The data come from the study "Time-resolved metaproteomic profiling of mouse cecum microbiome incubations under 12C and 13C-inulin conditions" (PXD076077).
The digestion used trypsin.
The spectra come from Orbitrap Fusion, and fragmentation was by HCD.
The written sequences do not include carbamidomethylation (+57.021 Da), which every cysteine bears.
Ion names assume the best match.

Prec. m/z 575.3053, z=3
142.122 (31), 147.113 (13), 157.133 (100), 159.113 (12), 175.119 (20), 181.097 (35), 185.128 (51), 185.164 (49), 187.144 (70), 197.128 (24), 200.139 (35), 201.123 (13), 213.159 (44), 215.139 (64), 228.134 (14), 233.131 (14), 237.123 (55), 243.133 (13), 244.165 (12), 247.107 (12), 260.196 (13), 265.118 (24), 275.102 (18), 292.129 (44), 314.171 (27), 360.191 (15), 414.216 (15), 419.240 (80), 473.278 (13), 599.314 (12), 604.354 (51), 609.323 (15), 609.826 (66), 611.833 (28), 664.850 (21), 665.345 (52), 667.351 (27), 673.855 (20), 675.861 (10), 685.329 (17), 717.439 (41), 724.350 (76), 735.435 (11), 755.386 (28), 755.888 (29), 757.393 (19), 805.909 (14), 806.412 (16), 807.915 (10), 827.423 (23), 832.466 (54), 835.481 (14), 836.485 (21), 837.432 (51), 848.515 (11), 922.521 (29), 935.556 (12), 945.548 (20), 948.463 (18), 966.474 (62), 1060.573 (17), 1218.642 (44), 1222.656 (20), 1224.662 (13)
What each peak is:
y1 +R	175.119
y3 +PF	419.240
y5 +GK	604.354
y6 +L	717.439
y7 +D	832.466
y8 +I	945.548
y8++	473.278
y9 +D	1060.573
y11 +GT	1218.642
y11++	609.826
y12++ +Q	673.855
y13++ +Y	755.386
y14++ +T	805.909
b2 +IT	215.139
y12-H2O++	664.850
y12-NH3++	665.345
b2-H2O	197.128
b3-H2O	360.191
a2	187.144
y13++ isotope	755.888
y14++ isotope	806.412
ID: ITYQGTDIDLGKPFR
Confidence in the match: high, 99%
Mods: none
Calculated monoisotopic mass: 1722.8941 Da
Cleavages seen: 11 of 14
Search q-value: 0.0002
Stretches of unproven order: G5-T6, G11-K12, P13-F14